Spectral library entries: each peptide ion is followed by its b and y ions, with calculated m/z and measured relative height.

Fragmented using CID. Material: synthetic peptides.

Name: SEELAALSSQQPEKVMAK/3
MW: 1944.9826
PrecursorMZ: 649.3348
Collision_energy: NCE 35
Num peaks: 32
217.0819 9 b2
218.1499 1 y2
346.1245 8 b3
349.1904 1 y3
353.2018 1 y6(2+)
401.7282 4 y7(2+)
448.2588 1 y4
459.2086 7 b4
465.7575 3 y8(2+)
530.2457 12 b5
573.3028 14 y10(2+)
576.3538 2 y5
601.2828 8 b6
616.8188 19 y11(2+)
673.3608 28 y12(2+)
705.3964 1 y6
708.8794 45 y13(2+)
714.3668 6 b7
744.3979 33 y14(2+)
749.8728 1 b14(2+)
799.4070 1 b15(2+)
800.9400 40 y15(2+)
801.3989 40 b8
865.4613 100 y16(2+)
888.4309 2 b9
900.4459 2 b17(2+)
929.9826 1 y17(2+)
930.5077 1 y8
1016.4895 1 b10
1058.5663 1 y9
1144.5481 1 b11
1145.5983 1 y10

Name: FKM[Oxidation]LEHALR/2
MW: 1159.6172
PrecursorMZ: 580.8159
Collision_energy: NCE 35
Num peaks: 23
175.1190 7 y1
248.6532 1 y4(2+)
268.6487 1 b4(2+)
276.1707 42 b2
288.2030 9 y2
313.1745 1 y5(2+)
333.1700 1 b5(2+)
359.2401 24 y3
401.6995 2 b6(2+)
423.2061 12 b3
443.2342 27 y7(2+)
493.7600 2 b8(2+)
496.2990 55 y4
507.2817 32 y8(2+)
536.2901 18 b4
625.3416 34 y5
665.3327 22 b5
738.4257 59 y6
802.3916 11 b6
873.4287 8 b7
885.4611 100 y7
986.5128 15 b8
1013.5561 4 y8

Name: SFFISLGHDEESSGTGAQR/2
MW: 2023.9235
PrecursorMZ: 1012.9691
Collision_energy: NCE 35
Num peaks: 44
303.1775 1 y2
374.2146 3 y3
382.1761 12 b3
431.2361 6 y4
495.2602 3 b4
511.2309 2 y10(2+)
532.2838 5 y5
567.2667 2 b10(2+)
582.2922 3 b5
589.3052 9 y6
637.2738 11 y12(2+)
665.7845 5 y13(2+)
675.3041 3 b12(2+)
676.3373 12 y7
695.3763 4 b6
722.3266 9 y14(2+)
747.3308 1 b14(2+)
752.3978 10 b7
763.3693 31 y8
765.8426 46 y15(2+)
822.3846 24 y16(2+)
826.3654 9 b16(2+)
889.4567 47 b8
892.4119 26 y9
895.9188 35 y17(2+)
969.4531 16 y18(2+)
1004.4836 36 b9
1021.4545 25 y10
1133.5262 15 b10
1136.4814 50 y11
1262.5688 16 b11
1273.5404 55 y12
1330.5618 100 y13
1349.6008 8 b12
1436.6328 5 b13
1443.6459 27 y14
1493.6543 3 b14
1530.6779 37 y15
1594.7020 5 b15
1643.7620 7 y16
1651.7235 3 b16
1722.7606 1 b17
1790.8303 1 y17
1850.8191 9 b18

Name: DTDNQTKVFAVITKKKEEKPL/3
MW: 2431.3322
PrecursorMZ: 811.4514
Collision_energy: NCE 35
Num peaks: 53
229.1547 4 y2
308.1711 1 y5(2+)
332.1089 1 b3
357.2496 3 y3
372.2185 1 y6(2+)
402.1801 1 b7(2+)
436.2660 1 y7(2+)
446.1518 2 b4
486.2922 3 y4
500.3135 2 y8(2+)
525.2485 1 b9(2+)
550.8373 5 y9(2+)
560.7671 1 b10(2+)
574.2103 2 b5
607.3793 4 y10(2+)
610.3013 2 b11(2+)
615.3348 3 y5
666.8433 1 b12(2+)
675.2580 3 b6
692.4321 3 y12(2+)
717.3672 2 b13(2+)
743.4298 10 y6
765.9663 8 y13(2+)
781.4147 1 b14(2+)
803.3530 9 b7
815.5005 3 y14(2+)
845.4622 7 b15(2+)
871.5247 11 y7
879.5480 5 y15(2+)
902.4214 5 b8
909.5096 9 b16(2+)
930.0718 11 y16(2+)
974.0309 12 b17(2+)
994.1011 5 y17(2+)
999.6197 4 y8
1038.5522 23 b18(2+)
1049.4899 2 b9
1051.1226 5 y18(2+)
1100.6674 8 y9
1102.5997 100 b19(2+)
1108.6361 5 y19(2+)
1120.5270 4 b10
1159.1599 1 y20(2+)
1213.7515 2 y10
1219.5953 4 b11
1312.8198 1 y11
1332.6794 3 b12
1383.8569 1 y12
1433.7271 1 b13
1530.9254 1 y13
1561.8220 1 b14
1629.9938 1 y14
1689.9170 1 b15

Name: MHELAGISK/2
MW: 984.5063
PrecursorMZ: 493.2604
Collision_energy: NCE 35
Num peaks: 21
147.1128 1 y1
234.1448 7 y2
238.1474 1 y5(2+)
256.1203 1 b4(2+)
269.1067 61 b2
320.1496 1 b6(2+)
347.2289 1 y3
359.2107 1 y7(2+)
376.6916 1 b7(2+)
398.1493 18 b3
404.2504 6 y4
420.2076 1 b8(2+)
427.7402 69 y8(2+)
511.2333 4 b4
582.2704 5 b5
588.3715 23 y6
639.2919 3 b6
717.4141 100 y7
752.3760 12 b7
839.4080 5 b8
854.4730 15 y8

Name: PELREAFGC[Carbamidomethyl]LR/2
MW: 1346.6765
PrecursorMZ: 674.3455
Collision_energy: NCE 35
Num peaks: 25
227.1026 1 b2
288.2030 1 y2
313.1689 1 b5(2+)
340.1867 1 b3
348.6874 1 b6(2+)
362.1840 1 y6(2+)
422.2216 1 b7(2+)
448.2337 1 y3
496.2878 2 b4
504.7558 1 y8(2+)
505.2551 3 y4
530.7477 1 b9(2+)
561.2979 100 y9(2+)
587.2897 1 b10(2+)
625.3304 2 b5
652.3235 4 y5
696.3675 1 b6
723.3607 5 y6
843.4359 2 b7
852.4033 7 y7
900.4574 1 b8
1008.5043 1 y8
1060.4880 1 b9
1121.5884 1 y9
1173.5721 3 b10

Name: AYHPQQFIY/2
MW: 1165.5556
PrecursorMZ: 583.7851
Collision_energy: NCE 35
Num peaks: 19
182.0812 16 y1
235.1077 1 b2
235.1133 1 b4(2+)
295.1652 5 y2
299.1426 1 b5(2+)
363.1719 1 b6(2+)
372.1666 3 b3
436.7061 21 b7(2+)
442.2336 2 y3
469.2194 1 b4
493.2481 100 b8(2+)
548.2665 1 y8(2+)
570.2922 2 y4
597.2780 1 b5
725.3365 5 b6
795.4036 2 y6
872.4050 23 b7
932.4625 1 y7
985.4890 69 b8

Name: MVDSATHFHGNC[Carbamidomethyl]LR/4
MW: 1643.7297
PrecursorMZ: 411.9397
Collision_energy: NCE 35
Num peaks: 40
144.6051 1 y2(2+)
175.1190 1 y1
224.6205 1 y3(2+)
231.1162 5 b2
288.2030 1 y2
301.8133 1 y7(3+)
310.1527 1 y5(2+)
342.8203 1 b9(3+)
346.1431 1 b3
347.4996 2 y8(3+)
371.6631 1 b7(2+)
378.6821 1 y6(2+)
381.1822 2 y9(3+)
399.8417 1 b11(3+)
433.1751 1 b4
433.8719 10 y11(3+)
445.1973 1 b8(2+)
448.2337 2 y3
452.2163 2 y7(2+)
472.2142 100 y12(3+)
490.8799 1 b13(3+)
504.2122 1 b5
505.2370 68 y13(3+)
513.7267 1 b9(2+)
520.7458 3 y8(2+)
542.2375 1 b10(2+)
562.2766 1 y4
571.2697 5 y9(2+)
599.2589 1 b11(2+)
605.2599 1 b6
606.7882 5 y10(2+)
619.2980 1 y5
650.3042 9 y11(2+)
679.2742 1 b12(2+)
707.8177 4 y12(2+)
735.8163 1 b13(2+)
742.3188 1 b7
756.3570 1 y6
757.3519 1 y13(2+)
903.4254 1 y7

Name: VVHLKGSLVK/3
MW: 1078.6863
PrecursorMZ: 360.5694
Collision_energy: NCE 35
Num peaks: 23
147.1128 4 y1
180.1363 1 y3(2+)
199.1441 9 b2
246.1812 1 y2
252.1630 1 y5(2+)
289.1947 6 b5(2+)
316.2105 2 y6(2+)
317.7054 1 b6(2+)
336.2030 5 b3
372.7525 8 y7(2+)
417.7634 2 b8(2+)
441.2820 100 y8(2+)
446.2973 1 y4
449.2871 1 b4
467.2976 6 b9(2+)
490.8162 49 y9(2+)
503.3188 8 y5
577.3820 1 b5
631.4138 4 y6
634.4035 1 b6
721.4355 1 b7
744.4978 3 y7
834.5196 1 b8

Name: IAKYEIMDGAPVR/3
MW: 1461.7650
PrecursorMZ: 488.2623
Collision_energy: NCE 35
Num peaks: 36
157.1153 3 b3(2+)
175.1190 4 y1
185.1284 7 b2
186.1237 12 y3(2+)
221.6423 2 y4(2+)
250.1530 1 y5(2+)
274.1874 31 y2
303.1683 1 b5(2+)
307.6665 12 y6(2+)
313.2234 3 b3
359.7103 16 b6(2+)
371.2401 100 y3
373.1867 33 y7(2+)
425.2306 44 b7(2+)
429.7287 6 y8(2+)
442.2773 14 y4
476.2867 6 b4
482.7440 1 b8(2+)
494.2500 1 y9(2+)
499.2987 57 y5
511.2548 13 b9(2+)
546.7733 24 b10(2+)
575.7817 2 y10(2+)
595.2997 28 b11(2+)
605.3293 12 b5
614.3256 85 y6
639.8292 53 y11(2+)
675.3477 30 y12(2+)
718.4134 45 b6
745.3661 11 y7
849.4539 16 b7
858.4502 1 y8
964.4808 5 b8
1021.5023 1 b9
1092.5394 2 b10
1150.5562 1 y10

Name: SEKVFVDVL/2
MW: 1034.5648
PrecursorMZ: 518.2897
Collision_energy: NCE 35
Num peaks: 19
217.0819 4 b2
222.6263 1 b4(2+)
231.1703 5 y2
296.1605 1 b5(2+)
345.1768 7 b3
346.1973 9 y3
403.2082 15 b7(2+)
410.2524 1 y7(2+)
444.2453 10 b4
445.2657 7 y4
452.7424 100 b8(2+)
591.3137 9 b5
592.3341 7 y5
690.3821 26 b6
691.4025 12 y6
805.4091 32 b7
819.4974 6 y7
904.4775 51 b8
948.5400 1 y8